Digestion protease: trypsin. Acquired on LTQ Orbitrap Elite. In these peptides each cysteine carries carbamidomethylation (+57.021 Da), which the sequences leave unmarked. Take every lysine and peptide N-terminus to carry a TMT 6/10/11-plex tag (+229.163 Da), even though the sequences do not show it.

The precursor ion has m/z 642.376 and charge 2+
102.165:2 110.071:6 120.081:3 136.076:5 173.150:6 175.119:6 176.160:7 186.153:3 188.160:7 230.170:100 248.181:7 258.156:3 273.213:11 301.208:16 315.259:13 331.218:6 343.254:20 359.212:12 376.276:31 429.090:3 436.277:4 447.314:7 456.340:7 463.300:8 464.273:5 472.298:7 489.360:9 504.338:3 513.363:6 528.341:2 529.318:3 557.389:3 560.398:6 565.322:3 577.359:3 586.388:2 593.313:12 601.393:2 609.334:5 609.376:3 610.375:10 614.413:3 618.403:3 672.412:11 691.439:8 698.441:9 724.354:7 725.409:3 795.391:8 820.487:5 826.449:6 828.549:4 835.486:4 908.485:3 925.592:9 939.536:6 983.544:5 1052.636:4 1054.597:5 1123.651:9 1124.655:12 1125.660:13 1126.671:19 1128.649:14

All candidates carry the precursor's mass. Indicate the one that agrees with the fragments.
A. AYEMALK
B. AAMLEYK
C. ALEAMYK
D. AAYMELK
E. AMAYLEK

Candidate A: AYEMALK. The counts of b and y ions that match are 12 for A, 4 for B, 4 for C, 7 for D and 5 for E.

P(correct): 0.99
Peaks accounted for: 230.170 intact tag | 376.276 y1 | 301.208 b1 | 593.313 b3 | 273.213 a1 | 489.360 y2 | 691.439 y4 | 795.391 b5 | 724.354 b4 | 560.398 y3 | 136.076 Y immonium | 464.273 b2 | 983.544 y6 | 820.487 y5 | 436.277 a2 | 908.485 b6 | 565.322 a3